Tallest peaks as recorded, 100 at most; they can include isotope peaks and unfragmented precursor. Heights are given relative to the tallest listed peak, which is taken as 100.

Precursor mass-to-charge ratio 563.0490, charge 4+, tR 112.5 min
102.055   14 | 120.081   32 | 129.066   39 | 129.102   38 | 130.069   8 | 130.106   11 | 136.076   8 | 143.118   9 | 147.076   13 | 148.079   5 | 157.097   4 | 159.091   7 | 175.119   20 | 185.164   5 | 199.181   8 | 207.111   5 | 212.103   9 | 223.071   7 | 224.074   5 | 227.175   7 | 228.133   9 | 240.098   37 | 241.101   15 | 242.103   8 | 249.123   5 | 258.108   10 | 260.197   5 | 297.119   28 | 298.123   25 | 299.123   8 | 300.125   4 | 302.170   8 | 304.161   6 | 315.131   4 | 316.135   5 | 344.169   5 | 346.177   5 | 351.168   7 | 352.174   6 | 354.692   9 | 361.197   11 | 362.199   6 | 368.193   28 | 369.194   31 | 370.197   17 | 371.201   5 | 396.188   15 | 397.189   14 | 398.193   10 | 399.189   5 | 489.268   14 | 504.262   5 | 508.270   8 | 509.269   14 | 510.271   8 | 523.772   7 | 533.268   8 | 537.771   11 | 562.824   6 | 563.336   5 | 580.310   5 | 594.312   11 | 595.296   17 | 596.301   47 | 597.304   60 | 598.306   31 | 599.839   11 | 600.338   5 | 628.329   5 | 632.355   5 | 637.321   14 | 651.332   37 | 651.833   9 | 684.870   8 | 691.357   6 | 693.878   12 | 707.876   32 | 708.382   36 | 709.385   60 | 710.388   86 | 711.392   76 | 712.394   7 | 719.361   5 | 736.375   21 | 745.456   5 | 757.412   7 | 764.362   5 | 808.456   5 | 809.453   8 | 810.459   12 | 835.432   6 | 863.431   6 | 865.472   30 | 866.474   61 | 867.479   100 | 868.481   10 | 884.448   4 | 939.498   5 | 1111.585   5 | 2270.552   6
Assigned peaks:
immonium E: 102.055
a2: 143.118
immonium W: 159.091
y1: 175.119
y2: 304.161
y8++: 537.771
y9++: 594.312
y10++: 651.332
y10++ isotope: 651.833
y11++: 707.876
a7: 708.382
b7: 736.375
y12++: 757.412
b8: 835.432
Possible sequences:
* AVQHSNVVINLIGREWET[Formyl]R	40%
Observed mass: 2248.167 Da

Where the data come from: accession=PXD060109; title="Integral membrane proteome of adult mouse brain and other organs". This one is from Mus musculus. The sample: genotype: wild type; material: heart; extract: integral membrane fraction (carbonate-extracted); time: adult. Digestion was done with trypsin.